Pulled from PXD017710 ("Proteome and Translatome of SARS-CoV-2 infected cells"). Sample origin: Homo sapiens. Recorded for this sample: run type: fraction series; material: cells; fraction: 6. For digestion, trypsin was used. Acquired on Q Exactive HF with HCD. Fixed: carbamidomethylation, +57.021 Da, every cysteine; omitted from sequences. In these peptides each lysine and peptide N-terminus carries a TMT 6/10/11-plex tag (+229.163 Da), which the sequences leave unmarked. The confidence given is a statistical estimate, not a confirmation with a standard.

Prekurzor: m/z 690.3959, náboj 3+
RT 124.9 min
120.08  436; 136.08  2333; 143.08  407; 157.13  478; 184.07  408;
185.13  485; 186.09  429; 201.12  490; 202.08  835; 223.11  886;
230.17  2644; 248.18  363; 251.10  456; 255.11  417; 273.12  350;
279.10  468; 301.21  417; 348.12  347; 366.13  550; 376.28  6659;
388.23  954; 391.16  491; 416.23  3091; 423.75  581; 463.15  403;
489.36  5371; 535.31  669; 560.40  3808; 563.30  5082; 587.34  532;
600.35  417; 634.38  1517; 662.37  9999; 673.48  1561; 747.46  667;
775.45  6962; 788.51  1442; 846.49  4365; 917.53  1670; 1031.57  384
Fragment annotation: 376.28 (y1), 489.36 (y2), 560.40 (y3), 673.48 (y4), 788.51 (y5), 301.21 (b1), 416.23 (b2), 563.30 (b3), 662.37 (b4), 775.45 (b5), 846.49 (b6), 917.53 (b7), 1031.57 (b8), 535.31 (a3), 634.38 (a4), 747.46 (a5), 143.08 (internal-AA), 157.13 (internal-LA-CO), 184.07 (internal-NS-H2O), 185.13 (internal-LA), 186.09 (internal-AN), 202.08 (internal-NS), 223.11 (internal-SY-CO), 251.10 (internal-SY), 255.11 (internal-ANS-H2O), 273.12 (internal-ANS), 279.10 (internal-YD), 348.12 (internal-SYD-H2O), 366.13 (internal-SYD), 120.08 (immonium F), 136.08 (immonium Y), 230.17 (tag ion)
Rank 1: ADFVLAANSYDLAIK
Confidence: 99%
Calculated monoisotopic mass: 2068.1610 Da
Bond coverage: 13 of 14
Species: Homo sapiens
Order not fixed by the main ion series: S9-Y10